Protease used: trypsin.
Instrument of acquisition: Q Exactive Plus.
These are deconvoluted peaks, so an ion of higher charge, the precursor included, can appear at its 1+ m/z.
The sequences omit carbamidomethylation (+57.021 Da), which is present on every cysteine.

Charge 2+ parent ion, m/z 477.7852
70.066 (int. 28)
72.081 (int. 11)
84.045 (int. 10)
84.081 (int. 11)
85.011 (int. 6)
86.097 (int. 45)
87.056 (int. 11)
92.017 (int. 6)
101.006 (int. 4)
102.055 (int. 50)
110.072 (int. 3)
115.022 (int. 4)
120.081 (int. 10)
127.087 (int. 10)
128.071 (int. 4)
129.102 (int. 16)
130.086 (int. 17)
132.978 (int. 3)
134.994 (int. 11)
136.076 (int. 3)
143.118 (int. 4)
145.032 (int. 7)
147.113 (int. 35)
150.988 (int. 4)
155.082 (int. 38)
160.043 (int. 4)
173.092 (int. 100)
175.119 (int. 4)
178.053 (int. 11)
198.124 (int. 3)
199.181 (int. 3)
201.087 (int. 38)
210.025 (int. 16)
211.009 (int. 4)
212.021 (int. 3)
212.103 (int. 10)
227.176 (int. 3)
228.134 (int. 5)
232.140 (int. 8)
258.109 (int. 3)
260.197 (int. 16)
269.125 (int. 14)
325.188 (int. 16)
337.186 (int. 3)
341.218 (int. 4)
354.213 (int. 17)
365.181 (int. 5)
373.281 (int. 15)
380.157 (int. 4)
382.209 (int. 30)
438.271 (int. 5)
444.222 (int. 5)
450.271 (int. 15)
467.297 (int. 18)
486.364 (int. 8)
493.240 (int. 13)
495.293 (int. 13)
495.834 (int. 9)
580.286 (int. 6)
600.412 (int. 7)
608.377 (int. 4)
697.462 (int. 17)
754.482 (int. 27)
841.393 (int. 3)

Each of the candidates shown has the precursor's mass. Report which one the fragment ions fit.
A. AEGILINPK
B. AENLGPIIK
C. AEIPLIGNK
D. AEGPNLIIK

(D)

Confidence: 99%
Peaks accounted for:
147.113: y1
260.197: y2
373.281: y3
486.364: y4
600.412: y5
697.462: y6
754.482: y7
201.087: b2
258.109: b3
129.102: y1-H2O
130.086: y1-NH3
173.092: a2
127.087: GP-CO internal
155.082: GP internal
199.181: LI-CO internal
212.103: PN internal
227.176: LI internal
228.134: NL internal
269.125: GPN internal
325.188: PNL internal
341.218: NLI internal
382.209: GPNL internal
438.271: PNLI internal
70.066: imm. P
84.045: imm. E-H2O
84.081: imm. K-NH3
86.097: imm. L/I
87.056: imm. N
102.055: imm. E